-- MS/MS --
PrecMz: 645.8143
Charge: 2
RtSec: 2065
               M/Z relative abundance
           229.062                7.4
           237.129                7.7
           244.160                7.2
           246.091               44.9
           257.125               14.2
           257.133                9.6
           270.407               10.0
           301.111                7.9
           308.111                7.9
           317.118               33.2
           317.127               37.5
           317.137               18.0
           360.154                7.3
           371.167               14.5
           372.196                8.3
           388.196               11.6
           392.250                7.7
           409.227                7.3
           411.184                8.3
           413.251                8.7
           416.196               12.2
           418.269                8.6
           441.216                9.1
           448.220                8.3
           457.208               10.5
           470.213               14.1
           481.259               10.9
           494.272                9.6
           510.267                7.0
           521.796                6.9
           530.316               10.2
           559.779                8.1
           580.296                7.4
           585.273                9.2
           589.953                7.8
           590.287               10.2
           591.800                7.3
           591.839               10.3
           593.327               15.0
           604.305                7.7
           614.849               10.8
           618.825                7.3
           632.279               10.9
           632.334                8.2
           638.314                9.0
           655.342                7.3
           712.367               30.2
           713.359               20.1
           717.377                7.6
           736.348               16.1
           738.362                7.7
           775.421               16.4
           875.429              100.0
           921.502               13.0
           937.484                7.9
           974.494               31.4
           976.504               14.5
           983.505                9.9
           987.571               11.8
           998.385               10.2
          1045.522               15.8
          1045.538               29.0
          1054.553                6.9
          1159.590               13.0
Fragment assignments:
655.34  y5
712.37  y6 +G
875.43  y7 +Y
974.49  y8 +V
1045.54  y9 +A
1159.59  y10 +N
580.30  y10++
246.09  b2 +MN
317.13  b3 +A
416.20  b4 +V
638.31  y5-NH3
229.06  b2-NH3
448.22  int(NAVY)
Call: MNAVYGTYFPK
Estimated confidence: 0.99
Close rivals: -
Molecular formula: C61H87N13O16S; Calculated monoisotopic mass: 1289.6114 Da; Precursor mass error: +2.0 ppm

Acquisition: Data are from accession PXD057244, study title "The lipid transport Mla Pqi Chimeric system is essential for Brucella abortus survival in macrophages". In terms of species, the sample is from Brucella abortus. Sample conditions: material: cell lysate; extract: Strep-tag affinity pull-down of MpcA (MagStrep XT beads). The protein sample was treated with trypsin for digestion. Instrument of acquisition: timsTOF Pro.